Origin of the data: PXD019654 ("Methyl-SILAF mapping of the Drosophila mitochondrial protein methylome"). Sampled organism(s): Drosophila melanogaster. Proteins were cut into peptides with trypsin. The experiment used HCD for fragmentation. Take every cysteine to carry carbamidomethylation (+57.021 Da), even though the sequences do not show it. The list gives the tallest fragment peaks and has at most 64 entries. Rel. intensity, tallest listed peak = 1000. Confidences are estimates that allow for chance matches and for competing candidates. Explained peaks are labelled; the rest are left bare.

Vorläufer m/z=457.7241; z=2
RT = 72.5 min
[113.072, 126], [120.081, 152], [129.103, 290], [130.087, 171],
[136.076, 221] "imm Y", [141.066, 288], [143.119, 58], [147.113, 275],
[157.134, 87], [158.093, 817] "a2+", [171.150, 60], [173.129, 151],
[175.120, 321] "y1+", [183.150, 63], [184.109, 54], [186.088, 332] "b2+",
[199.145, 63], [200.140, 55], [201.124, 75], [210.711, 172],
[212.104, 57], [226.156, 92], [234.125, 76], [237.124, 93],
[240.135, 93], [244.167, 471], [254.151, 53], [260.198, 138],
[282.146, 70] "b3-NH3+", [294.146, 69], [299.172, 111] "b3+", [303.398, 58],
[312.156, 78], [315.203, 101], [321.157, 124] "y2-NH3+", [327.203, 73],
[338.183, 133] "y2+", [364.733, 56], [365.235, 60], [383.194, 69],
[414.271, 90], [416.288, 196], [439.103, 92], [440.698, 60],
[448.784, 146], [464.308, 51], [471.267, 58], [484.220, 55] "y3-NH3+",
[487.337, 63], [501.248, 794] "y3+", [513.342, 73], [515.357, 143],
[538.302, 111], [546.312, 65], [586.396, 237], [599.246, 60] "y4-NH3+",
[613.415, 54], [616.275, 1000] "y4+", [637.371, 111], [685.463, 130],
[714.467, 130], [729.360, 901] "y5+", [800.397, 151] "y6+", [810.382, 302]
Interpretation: NALDYYR 0.99
Chemical formula: C41H59N11O13
Monoisotopic mass: 913.4294 Da
Precursor error: +4.7 ppm
Matched intensity: 46%
Cleavages seen: 6 of 6
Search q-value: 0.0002
Residues whose order the peaks leave open: none